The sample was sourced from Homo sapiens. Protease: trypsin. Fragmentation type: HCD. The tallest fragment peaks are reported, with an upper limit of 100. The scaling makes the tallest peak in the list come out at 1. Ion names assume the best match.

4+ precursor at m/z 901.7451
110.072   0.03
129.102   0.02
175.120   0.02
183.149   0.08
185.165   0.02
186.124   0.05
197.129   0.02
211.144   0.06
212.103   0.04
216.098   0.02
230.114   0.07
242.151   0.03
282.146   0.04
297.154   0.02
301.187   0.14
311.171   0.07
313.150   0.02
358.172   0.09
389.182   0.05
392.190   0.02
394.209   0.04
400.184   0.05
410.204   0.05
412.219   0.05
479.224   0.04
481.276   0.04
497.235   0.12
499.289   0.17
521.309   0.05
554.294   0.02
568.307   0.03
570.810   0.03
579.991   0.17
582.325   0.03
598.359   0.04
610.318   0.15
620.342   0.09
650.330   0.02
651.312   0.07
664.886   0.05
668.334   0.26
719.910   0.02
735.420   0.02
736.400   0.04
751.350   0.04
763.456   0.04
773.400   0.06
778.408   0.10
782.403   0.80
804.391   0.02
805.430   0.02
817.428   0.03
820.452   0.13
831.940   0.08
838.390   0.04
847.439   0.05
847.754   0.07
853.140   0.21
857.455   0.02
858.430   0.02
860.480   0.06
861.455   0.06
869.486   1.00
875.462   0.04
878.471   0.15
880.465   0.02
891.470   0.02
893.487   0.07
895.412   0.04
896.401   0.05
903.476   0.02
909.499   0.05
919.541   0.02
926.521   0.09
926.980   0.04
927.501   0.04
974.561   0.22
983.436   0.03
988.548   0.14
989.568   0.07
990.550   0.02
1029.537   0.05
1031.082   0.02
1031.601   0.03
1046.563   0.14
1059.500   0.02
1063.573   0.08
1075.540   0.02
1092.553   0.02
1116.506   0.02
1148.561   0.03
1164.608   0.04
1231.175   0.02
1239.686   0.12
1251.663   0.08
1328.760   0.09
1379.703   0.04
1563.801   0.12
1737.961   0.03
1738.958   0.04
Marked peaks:
110.072,imm. H
129.102,y_1-H2O
183.149,PI-CO internal
186.124,y_2-H2O
197.129,VP internal
211.144,PI internal
212.103,b_2-H2O
216.098,SQ internal
230.114,b_2
242.151,QL internal
282.146,PPS internal
297.154,QPA internal
301.187,y_3
311.171,PNV internal
313.150,PSQ internal
358.172,b_3
410.204,PPSQ internal
481.276,y_5-H2O
499.289,y_5
521.309,PNVPI internal
579.991,y_17 3+
598.359,y_6
620.342,PIPPSQ internal
650.330,b_6-H2O
651.312,b_6-NH3
664.886,y_13 2+
668.334,b_6
719.910,y_14-H2O 2+
735.420,y_7
860.480,y_17-H2O 2+
861.455,b_8-NH3
869.486,y_17 2+
878.471,b_8
909.499,y_27 3+
919.541,y_9
974.561,y_19 2+
1029.537,b_10-NH3
1031.082,y_20 2+
1046.563,b_10
1231.175,y_24 2+
1328.760,y_13
1737.961,y_17
1738.958,y_17 13C
Possible identities: {"TQQPNVPIPAPPSSQ(+0.98)LPIPPSQPAQLALHVPTPGK": "fair", "TQQPNVPIPAPPSSQLPIPPSQPAQLALHVPTPGK with an M+1 precursor": "speculative"}
Deamidation and a 13C precursor both add about 1 Da.
Taxon: Homo sapiens